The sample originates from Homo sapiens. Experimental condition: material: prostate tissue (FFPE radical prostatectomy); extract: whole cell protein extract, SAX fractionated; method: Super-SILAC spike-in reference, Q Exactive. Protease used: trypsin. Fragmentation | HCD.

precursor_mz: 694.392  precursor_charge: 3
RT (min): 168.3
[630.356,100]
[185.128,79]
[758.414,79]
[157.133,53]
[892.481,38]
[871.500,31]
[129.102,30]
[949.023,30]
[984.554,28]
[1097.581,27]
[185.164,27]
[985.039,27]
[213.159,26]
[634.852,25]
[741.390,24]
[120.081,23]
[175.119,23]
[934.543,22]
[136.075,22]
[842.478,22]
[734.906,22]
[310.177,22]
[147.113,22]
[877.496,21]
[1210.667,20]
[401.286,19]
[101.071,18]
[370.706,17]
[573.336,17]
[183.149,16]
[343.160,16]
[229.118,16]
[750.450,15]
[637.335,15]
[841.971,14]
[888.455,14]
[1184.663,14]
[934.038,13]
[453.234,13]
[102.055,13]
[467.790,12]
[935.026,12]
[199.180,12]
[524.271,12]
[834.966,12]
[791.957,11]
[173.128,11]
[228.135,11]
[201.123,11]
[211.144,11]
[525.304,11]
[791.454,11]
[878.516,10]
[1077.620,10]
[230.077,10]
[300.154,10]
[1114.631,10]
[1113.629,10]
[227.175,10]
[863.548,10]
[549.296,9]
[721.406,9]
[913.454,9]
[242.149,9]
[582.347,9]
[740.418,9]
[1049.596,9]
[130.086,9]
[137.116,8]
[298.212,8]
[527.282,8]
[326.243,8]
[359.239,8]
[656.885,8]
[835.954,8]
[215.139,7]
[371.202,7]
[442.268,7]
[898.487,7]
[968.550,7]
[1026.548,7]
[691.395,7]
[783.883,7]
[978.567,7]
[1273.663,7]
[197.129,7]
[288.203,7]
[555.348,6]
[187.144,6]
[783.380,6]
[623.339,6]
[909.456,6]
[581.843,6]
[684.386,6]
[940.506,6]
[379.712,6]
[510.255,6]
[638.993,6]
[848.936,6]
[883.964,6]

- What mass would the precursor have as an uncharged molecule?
  The neutral mass is 2080.154 Da, from (m/z − 1.00728) × 3.

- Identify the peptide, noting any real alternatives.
  1) IAIDNLEKAELLQGGDLLR: firm, 99%

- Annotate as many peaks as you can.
  175.119 -> y1, 288.203 -> y2, 401.286 -> y3, 573.336 -> y5, 630.356 -> y6, 758.414 -> y7, 379.712 -> y7(2+), 871.500 -> y8, 1113.629 -> y10, 1184.663 -> y11, 656.885 -> y12(2+), 721.406 -> y13(2+), 834.966 -> y15(2+), 892.481 -> y16(2+), 949.023 -> y17(2+), 185.128 -> b2, 298.212 -> b3, 527.282 -> b5, 968.550 -> b9, 1097.581 -> b10, 549.296 -> b10(2+), 1210.667 -> b11, 741.390 -> y7-17, 370.706 -> y7-18(2+), 371.202 -> y7-17(2+), 883.964 -> y16-17(2+), 940.506 -> y17-17(2+), 510.255 -> b5-17, 623.339 -> b6-17, 157.133 -> a2, 199.180 -> int. LL-28, 201.123 -> int. ID-28, 227.175 -> int. LL, 228.135 -> int. NL, 229.118 -> int. ID, 230.077 -> int. DN, 242.149 -> int. LQ, 300.154 -> int. AID, 343.160 -> int. IDN, 442.268 -> int. LEKA, 101.071 -> imm Q, 102.055 -> imm E, 1114.631 -> y10 iso1

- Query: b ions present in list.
  b2, b3, b5, b9, b10 and b11.

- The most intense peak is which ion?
  m/z 630.356 = y6; the last 6 residues (GGDLLR), charge 1+.

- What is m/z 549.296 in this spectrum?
  m/z 549.296 represents b10(2+), namely the first 10 residues (IAIDNLEKAE), charge 2+.

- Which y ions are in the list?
  y1, y2, y3, y5, y6, y7, y8, y10, y11, y12, y13, y15, y16 and y17.